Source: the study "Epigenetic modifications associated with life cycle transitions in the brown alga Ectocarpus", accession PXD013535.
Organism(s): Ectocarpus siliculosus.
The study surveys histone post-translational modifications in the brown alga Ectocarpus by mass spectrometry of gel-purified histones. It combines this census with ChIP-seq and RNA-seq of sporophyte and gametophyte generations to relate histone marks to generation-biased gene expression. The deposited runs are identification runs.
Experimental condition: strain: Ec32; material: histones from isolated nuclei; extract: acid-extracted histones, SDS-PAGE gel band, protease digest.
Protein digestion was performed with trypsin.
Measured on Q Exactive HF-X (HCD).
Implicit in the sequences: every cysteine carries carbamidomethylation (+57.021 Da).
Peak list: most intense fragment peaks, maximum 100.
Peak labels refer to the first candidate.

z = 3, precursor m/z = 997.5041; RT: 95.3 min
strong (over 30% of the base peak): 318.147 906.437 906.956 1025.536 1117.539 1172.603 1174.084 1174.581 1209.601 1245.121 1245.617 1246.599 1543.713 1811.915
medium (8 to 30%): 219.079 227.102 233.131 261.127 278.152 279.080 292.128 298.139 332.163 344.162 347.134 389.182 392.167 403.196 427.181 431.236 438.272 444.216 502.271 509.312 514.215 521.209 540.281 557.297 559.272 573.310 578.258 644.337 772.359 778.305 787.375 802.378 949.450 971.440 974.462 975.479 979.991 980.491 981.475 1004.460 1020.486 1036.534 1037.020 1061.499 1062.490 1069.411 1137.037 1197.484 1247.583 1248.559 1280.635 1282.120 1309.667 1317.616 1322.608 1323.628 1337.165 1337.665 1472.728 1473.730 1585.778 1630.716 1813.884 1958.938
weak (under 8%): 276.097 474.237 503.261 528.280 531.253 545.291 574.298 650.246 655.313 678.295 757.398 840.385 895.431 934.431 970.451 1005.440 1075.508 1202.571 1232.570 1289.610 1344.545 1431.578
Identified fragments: b20 2+ = 1117.539; y10 = 1025.536; y22 2+ isotope = 1245.617; y20 2+ isotope = 1174.581; b3 = 318.147; y16 = 1811.915; y20 2+ = 1174.084; y11 = 1172.603; y22 2+ = 1245.121; y21 2+ = 1209.601; y17 2+ isotope = 980.491; y12 = 1309.667; int. AM[+15.9949]L = 332.163; y23 2+ = 1280.635; y13 isotope = 1473.730; y13 = 1472.728; y17 2+ = 979.991; b5 = 502.271; y24 2+ isotope = 1337.665; b6 = 573.310; b17-H2O 2+ = 974.462; b4 = 431.236; int. GW[+31.9898]I = 389.182; y18 2+ = 1036.534; b5-CH4SO = 438.272; y4 = 444.216; y19-NH3 2+ = 1137.037; int. PEIYHF = 787.375; y5-NH3 = 540.281; int. AGW[+31.9898] = 347.134; y24 2+ = 1337.165; y5 = 557.297; b7 = 644.337
Peptide call: VAM[+15.9949]LAAAGW[+31.9898]IFPEIYHFPGNTVLGPDR
Chance of being right: 85%
Close rivals: nothing close
Chemical formula: C139H204N34O38S | Calculated mass: 2989.4796 Da | Precursor mass error: +3.6 ppm | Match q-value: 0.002 | Observed mass: 2989.490 Da | Order not shown by the fragments: V1-M3, G8-W9, P12-I14, P18-N20, T21-V22, G24-R27